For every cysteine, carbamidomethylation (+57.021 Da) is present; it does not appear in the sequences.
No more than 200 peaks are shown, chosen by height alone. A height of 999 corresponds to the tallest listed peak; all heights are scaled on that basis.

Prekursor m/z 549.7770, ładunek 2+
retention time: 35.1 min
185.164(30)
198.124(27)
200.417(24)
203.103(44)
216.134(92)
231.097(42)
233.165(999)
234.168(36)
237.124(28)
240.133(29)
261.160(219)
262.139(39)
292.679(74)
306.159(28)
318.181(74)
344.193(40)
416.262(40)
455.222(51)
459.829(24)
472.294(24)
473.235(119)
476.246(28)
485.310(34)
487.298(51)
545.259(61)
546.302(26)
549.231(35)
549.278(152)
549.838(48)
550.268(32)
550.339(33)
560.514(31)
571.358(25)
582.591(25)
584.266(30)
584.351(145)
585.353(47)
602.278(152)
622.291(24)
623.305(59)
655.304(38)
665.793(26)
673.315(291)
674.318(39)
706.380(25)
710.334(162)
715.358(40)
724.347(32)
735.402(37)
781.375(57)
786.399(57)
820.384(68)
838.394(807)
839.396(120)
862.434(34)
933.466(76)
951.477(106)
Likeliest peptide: FLGASKEEAF
Conf.: 0.99
Lower-ranked matches: none found
Chemical formula: C51H75N11O16
Calculated mass: 1097.5393 Da
Error: +0.1 ppm
Backbone bonds with an ion: 7 of 9
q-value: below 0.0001
Protein match: Superoxide dismutase (CTHT_0068710, G0SH51)
Position in protein: 233-242
Protein's organism: Chaetomium thermophilum
Precursor neutral mass: 1097.539 Da
Residues whose order the peaks leave open: K6-E8
Assigned peaks: 237.124 is y2, 623.305 is y5, 710.334 is y6, 781.375 is y7, 838.394 is y8, 951.477 is y9, 261.160 is b2, 318.181 is b3, 476.246 is b5, 862.434 is b8, 933.466 is b9, 820.384 is y8-H2O, 233.165 is a2, 198.124 is int. SK-H2O, 216.134 is int. SK, 344.193 is int. GASK, 234.168 is a2 M+1, 839.396 is y8 M+1

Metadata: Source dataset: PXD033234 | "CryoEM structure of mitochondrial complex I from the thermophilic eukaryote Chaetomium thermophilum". The sample was prepared from Thermochaetoides thermophila. Purified complex I reduced with TCEP, alkylated with IAA, digested on S-Trap, C18 desalted; nanoLC on 50 cm C18 column, 45 min gradient, Orbitrap Fusion Lumos data-dependent HCD. Experimental condition: material: purified mitochondrial complex I. The peptides come from proteins digested with trypsin. The mass spectrometer used was Orbitrap Fusion Lumos, with HCD as the fragmentation method.